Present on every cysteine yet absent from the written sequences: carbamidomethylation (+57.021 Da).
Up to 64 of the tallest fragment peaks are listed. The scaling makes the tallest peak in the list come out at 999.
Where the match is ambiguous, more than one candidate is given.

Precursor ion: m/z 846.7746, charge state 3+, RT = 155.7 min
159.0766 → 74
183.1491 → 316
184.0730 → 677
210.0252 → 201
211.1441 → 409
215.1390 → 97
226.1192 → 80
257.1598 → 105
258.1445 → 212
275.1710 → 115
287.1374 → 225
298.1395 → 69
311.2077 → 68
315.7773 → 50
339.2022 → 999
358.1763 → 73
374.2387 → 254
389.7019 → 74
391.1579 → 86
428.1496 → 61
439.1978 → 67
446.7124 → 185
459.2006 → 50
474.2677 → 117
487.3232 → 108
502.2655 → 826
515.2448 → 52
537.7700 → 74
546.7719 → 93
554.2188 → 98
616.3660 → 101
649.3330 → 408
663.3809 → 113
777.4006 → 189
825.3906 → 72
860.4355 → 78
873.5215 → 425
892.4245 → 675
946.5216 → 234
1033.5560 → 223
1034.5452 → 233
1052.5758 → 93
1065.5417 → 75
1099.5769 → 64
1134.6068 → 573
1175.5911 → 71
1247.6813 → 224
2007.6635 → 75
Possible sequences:
1. [+26.0157]-LAQYFQDLSAQLTSTTQELVQK [90%]
Monoisotopic mass: 2537.3013 Da | Error: +0.3 ppm | Cleavages seen: 13 of 21 | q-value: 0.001
Peak labels: 159.0766 [internal SA], 183.1491 [a2], 211.1441 [b2], 215.1390 [internal LT], 257.1598 [y2-H2O], 258.1445 [y2-NH3], 275.1710 [y2], 287.1374 [internal SAQ], 311.2077 [a3], 339.2022 [b3], 374.2387 [y3], 391.1579 [internal FQD], 439.1978 [internal QYF], 474.2677 [a4], 487.3232 [y4], 502.2655 [b4], 616.3660 [y5], 649.3330 [b5], 892.4245 [b7], 946.5216 [y8], 1033.5560 [y9], 1134.6068 [y10], 1247.6813 [y11]

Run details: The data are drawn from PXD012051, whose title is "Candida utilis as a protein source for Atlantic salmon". The sample was sourced from Salmo salar. Experimental condition: material: blood plasma. Cleaved with trypsin. Instrument for these spectra: Q Exactive.